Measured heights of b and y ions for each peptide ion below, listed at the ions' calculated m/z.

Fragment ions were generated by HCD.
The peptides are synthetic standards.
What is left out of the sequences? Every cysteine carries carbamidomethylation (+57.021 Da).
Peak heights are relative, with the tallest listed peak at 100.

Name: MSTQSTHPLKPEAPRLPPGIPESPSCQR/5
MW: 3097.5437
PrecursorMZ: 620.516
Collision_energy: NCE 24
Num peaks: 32
175.119 1 y1
219.080 4 b2
275.624 1 y4²⁺
303.178 1 y2
324.150 24 y5²⁺
367.666 10 y6²⁺
448.186 1 b4
463.208 2 y3
480.714 100 y8²⁺
537.256 1 y9²⁺
550.240 5 y4
556.282 2 b10²⁺
564.295 1 y15³⁺
592.314 2 b16³⁺
647.293 27 y5
663.339 1 y18³⁺
669.330 1 b12²⁺
676.023 27 b19³⁺
713.717 52 b20³⁺
734.325 17 y6
746.068 1 b21³⁺
773.325 1 b7
776.083 1 y21³⁺
789.083 6 b22³⁺
818.093 2 b23³⁺
845.938 1 y15²⁺
863.368 6 y7
884.462 1 y24³⁺
960.420 10 y8
994.505 1 y18²⁺
1013.531 16 b19²⁺
1070.073 6 b20²⁺

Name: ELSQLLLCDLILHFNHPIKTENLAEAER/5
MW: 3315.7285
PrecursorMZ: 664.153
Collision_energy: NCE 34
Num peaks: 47
175.119 50 y1
188.103 8 y3²⁺
243.134 52 b2
288.143 5 y5²⁺
304.162 9 y2
344.685 1 y6²⁺
375.199 61 y3
457.581 5 y12³⁺
458.225 18 b4
504.241 90 y4
541.281 2 y14³⁺
571.309 23 b5
575.278 100 y5
580.799 31 y10²⁺
590.304 3 y15³⁺
635.990 25 y16³⁺
637.341 7 y11²⁺
673.685 26 y17³⁺
684.393 12 b6
685.867 47 y12²⁺
688.362 18 y6
711.380 15 y18³⁺
749.074 15 y19³⁺
754.397 12 y13²⁺
787.417 27 y20³⁺
797.477 4 b7
802.405 21 y7
811.418 11 y14²⁺
840.760 60 y21³⁺
878.455 31 y22³⁺
884.952 29 y15²⁺
916.150 10 y23³⁺
931.448 12 y8
953.482 47 y16²⁺
974.011 5 b16²⁺
1010.024 44 y17²⁺
1032.496 31 y9
1066.566 18 y18²⁺
1123.108 8 y19²⁺
1160.591 20 y10
1180.621 9 y20²⁺
1260.637 6 y21²⁺
1273.675 4 y11
1317.179 3 y22²⁺
1370.727 21 y12
1371.736 13 b23²⁺
1373.721 2 y23²⁺

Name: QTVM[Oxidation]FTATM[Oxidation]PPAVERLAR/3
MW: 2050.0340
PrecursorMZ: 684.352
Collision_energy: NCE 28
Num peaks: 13
175.119 10 y1
230.114 17 b2
258.174 3 y4²⁺
329.182 10 b3
476.217 3 b4
504.801 32 y9²⁺
578.319 4 y10²⁺
628.843 31 y11²⁺
664.361 60 y12²⁺
714.885 100 y13²⁺
788.419 99 y14²⁺
861.937 47 y15²⁺
911.471 27 y16²⁺

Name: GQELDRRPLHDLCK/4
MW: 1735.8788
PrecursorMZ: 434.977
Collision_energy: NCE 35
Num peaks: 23
147.113 61 y1
186.087 26 b2
307.143 56 y2
315.130 3 b3
336.660 9 y5²⁺
398.889 63 y9³⁺
420.228 27 y3
428.214 14 b4
428.225 14 b7²⁺
437.231 11 y10³⁺
439.893 6 b11³⁺
441.729 5 y7²⁺
474.926 20 y11³⁺
517.940 100 y12³⁺
533.294 43 b9²⁺
535.254 33 y4
543.241 5 b5
560.626 10 y13³⁺
601.823 7 b10²⁺
659.337 25 b11²⁺
672.313 7 y5
715.879 7 b12²⁺
882.450 6 y7

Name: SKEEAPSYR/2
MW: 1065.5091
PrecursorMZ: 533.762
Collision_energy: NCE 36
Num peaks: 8
175.119 27 y1
216.134 8 b2
345.177 9 b3
490.246 11 y8²⁺
522.267 35 y4
593.304 35 y5
722.347 43 y6
851.389 100 y7

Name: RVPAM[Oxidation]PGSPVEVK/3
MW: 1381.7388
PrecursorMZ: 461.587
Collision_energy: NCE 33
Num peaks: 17
147.113 7 y1
177.118 2 b3²⁺
212.637 1 b4²⁺
246.181 8 y2
256.177 10 b2
286.155 6 b5²⁺
363.192 1 b7²⁺
375.224 4 y3
406.729 6 y8²⁺
424.267 100 b4
474.292 2 y4
569.290 1 b11²⁺
571.302 17 b5
658.377 6 y6
715.398 6 y7
725.376 1 b7
812.451 27 y8

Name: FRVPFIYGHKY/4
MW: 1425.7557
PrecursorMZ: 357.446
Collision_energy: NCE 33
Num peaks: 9
182.081 8 y1
304.177 100 b2
310.176 26 y2
403.245 71 b3
447.235 9 y3
500.298 9 b4
504.257 25 y4
647.366 13 b5
667.320 27 y5

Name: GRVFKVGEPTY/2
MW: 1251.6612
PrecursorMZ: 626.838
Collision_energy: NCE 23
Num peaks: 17
182.081 4 y1
214.130 6 b2
283.129 6 y2
380.182 100 y3
437.251 6 b8²⁺
460.267 5 b4
485.777 24 b9²⁺
509.224 2 y4
536.301 75 b10²⁺
566.246 5 y5
588.362 11 b5
665.314 5 y6
687.430 25 b6
744.452 6 b7
793.409 4 y7
873.494 95 b8
1039.546 7 y9

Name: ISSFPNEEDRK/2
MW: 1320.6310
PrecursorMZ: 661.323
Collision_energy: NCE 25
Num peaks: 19
147.113 1 y1
201.123 13 b2
288.155 7 b3
303.214 10 y2
418.241 1 y3
435.224 6 b4
444.215 34 y7²⁺
517.749 22 y8²⁺
547.283 3 y4
561.265 40 y9²⁺
604.781 42 y10²⁺
676.326 1 y5
790.369 6 y6
887.422 100 y7
1019.432 4 b9
1034.490 8 y8
1121.522 17 y9
1175.533 2 b10
1208.554 8 y10